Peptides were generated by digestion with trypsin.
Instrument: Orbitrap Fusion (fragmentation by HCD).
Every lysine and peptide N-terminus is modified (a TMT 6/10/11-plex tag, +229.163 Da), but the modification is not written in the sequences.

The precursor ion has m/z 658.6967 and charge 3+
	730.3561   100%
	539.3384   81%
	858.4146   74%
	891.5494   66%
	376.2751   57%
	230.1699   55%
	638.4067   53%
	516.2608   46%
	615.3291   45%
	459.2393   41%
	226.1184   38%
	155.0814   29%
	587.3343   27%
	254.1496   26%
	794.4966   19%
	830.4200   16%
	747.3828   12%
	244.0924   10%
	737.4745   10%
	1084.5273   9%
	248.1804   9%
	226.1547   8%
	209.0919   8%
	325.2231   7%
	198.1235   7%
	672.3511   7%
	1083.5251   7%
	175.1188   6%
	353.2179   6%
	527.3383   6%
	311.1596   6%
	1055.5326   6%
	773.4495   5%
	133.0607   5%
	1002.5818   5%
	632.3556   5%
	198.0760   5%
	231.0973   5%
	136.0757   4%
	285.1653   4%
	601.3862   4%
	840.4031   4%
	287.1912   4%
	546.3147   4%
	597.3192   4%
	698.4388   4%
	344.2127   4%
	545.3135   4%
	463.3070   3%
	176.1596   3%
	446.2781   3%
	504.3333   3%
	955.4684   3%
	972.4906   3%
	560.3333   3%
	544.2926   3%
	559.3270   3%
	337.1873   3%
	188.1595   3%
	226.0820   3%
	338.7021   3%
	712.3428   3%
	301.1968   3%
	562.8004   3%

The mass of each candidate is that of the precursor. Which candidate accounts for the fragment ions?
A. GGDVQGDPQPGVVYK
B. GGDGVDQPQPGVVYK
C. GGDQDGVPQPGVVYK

Candidate B: GGDGVDQPQPGVVYK.

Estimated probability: 99%
Assigned peaks: 730.36 (b6) | 539.34 (y2) | 858.41 (b7) | 891.55 (y6) | 376.28 (y1) | 230.17 (tag ion) | 638.41 (y3) | 516.26 (b4) | 615.33 (b5) | 459.24 (b3) | 226.12 (int QP) | 155.08 (int PG) | 587.33 (a5) | 254.15 (int PGV) | 794.50 (y5) | 830.42 (a7) | 244.09 (int DQ) | 737.47 (y4) | 1084.53 (b9 isotope) | 198.12 (int QP-CO) | 1083.53 (b9) | 353.22 (int PGVV) | 1055.53 (a9) | 1002.58 (y7-NH3) | 136.08 (Y immonium) | 840.40 (b7-H2O) | 287.19 (b1) | 597.32 (b5-H2O) | 344.21 (b2) | 446.28 (y6++) | 955.47 (b8) | 544.29 (y13+++) | 712.34 (b6-H2O)